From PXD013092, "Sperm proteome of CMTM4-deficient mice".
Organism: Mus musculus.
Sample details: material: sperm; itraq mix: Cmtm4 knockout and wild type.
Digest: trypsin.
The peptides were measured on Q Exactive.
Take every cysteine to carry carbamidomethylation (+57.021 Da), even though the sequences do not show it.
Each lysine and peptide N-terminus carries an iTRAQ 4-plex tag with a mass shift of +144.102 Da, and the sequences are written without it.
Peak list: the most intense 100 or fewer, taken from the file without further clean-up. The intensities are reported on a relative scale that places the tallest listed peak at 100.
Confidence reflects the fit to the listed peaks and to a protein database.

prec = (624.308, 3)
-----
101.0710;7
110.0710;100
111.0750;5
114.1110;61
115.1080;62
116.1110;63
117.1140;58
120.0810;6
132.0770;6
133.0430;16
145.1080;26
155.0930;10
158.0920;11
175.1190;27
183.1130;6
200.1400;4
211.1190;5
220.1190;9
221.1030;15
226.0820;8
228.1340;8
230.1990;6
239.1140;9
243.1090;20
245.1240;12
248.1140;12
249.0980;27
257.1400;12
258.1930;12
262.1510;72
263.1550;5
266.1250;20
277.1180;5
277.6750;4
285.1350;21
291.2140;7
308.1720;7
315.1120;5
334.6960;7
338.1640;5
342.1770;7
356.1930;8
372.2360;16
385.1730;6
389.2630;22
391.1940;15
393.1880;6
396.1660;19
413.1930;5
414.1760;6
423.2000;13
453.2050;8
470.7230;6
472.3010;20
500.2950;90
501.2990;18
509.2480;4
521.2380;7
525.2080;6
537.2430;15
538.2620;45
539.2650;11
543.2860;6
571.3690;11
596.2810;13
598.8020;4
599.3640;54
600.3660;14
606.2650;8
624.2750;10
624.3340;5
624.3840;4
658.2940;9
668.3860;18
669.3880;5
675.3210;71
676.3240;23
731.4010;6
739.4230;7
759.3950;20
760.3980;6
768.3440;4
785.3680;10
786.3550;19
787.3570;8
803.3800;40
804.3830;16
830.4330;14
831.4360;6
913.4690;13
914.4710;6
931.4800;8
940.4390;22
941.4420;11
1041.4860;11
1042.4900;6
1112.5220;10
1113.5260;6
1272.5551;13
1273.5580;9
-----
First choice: LNQVCATHQHFESR
Chance of being right: 0.99
Mods: only the fixed ones; Share of listed intensity explained: 83%; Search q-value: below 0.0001; Protein's organism: Mus musculus; Neutral mass: 1869.902 Da; Residues whose order the peaks leave open: none
What each peak is: 101.07 Imm-Q, 110.07 Imm-H, 111.08 Imm-H M+1, 114.11 reporter ion, 115.11 reporter ion, 116.11 reporter ion, 117.11 reporter ion, 120.08 Imm-F, 133.04 Imm-C(cam), 145.11 intact tag, 158.09 y1-NH3+, 175.12 y1+, 200.14 internal-QV-CO, 211.12 internal-TH-CO, 221.10 internal-TH-H2O, 228.13 internal-QV, 230.20 a1+, 239.11 internal-TH, 243.11 internal-NQ, 245.12 y2-NH3+, 257.14 internal-HF-CO, 258.19 b1+, 262.15 y2+, 263.16 y2+ M+1, 266.13 internal-HQ, 277.12 internal-FE, 285.14 internal-HF, 338.16 y5++, 342.18 internal-NQV, 372.24 b2+, 391.19 y3+, 393.19 y6-H2O++, 396.17 internal-HFE-H2O, 413.19 internal-QHF, 414.18 internal-HFE, 470.72 y7++, 472.30 a3+, 500.30 b3+, 501.30 b3+ M+1, 538.26 y4+, 539.27 y4+ M+1, 571.37 a4+, 598.80 b9++, 599.36 b4+, 600.37 b4+ M+1, 658.29 y5-NH3+, 675.32 y5+, 676.32 y5+ M+1, 731.40 a5+, 759.40 b5+, 760.40 b5+ M+1, 785.37 y6-H2O+, 786.36 y6-NH3+, 787.36 y6-NH3+ M+1, 803.38 y6+, 804.38 y6+ M+1, 830.43 b6+, 831.44 b6+ M+1, 913.47 b7-H2O+, 914.47 b7-H2O+ M+1, 931.48 b7+, 940.44 y7+, 941.44 y7+ M+1, 1041.49 y8+, 1042.49 y8+ M+1, 1112.52 y9+, 1113.53 y9+ M+1, 1272.56 y10+, 1273.56 y10+ M+1